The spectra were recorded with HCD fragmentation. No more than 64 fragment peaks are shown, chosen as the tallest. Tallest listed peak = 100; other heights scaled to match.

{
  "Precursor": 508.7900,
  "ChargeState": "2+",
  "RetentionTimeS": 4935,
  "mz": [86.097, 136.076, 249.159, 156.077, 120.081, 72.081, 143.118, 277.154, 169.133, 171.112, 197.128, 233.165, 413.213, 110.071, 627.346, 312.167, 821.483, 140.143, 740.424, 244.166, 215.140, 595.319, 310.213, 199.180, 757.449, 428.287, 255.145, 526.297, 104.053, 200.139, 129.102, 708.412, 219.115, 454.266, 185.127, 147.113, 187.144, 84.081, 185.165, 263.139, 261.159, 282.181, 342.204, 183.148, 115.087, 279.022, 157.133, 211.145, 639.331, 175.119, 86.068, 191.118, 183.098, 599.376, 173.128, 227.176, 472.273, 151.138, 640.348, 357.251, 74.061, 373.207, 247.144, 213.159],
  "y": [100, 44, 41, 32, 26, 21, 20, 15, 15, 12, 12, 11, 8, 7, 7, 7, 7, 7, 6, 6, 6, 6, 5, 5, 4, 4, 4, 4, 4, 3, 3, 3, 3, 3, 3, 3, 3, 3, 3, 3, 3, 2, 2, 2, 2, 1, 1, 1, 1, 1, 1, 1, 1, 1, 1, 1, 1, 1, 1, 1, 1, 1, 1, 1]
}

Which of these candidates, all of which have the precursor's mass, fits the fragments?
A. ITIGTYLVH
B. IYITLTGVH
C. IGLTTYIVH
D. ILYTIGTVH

It is B, IYITLTGVH.

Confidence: strong
Matched peaks:
| m/z | ion |
|---|---|
| 86.097 | Imm-L/I |
| 136.076 | Imm-Y |
| 249.159 | a2 |
| 156.077 | y1 |
| 72.081 | Imm-V |
| 277.154 | b2 |
| 197.128 | int IT-H2O |
| 413.213 | y4 |
| 110.071 | Imm-H |
| 627.346 | y6 |
| 312.167 | y3 |
| 740.424 | y7 |
| 215.140 | int IT |
| 255.145 | y2 |
| 526.297 | y5 |
| 187.144 | int IT-CO |
| 74.061 | Imm-T |
| 373.207 | int TLTG |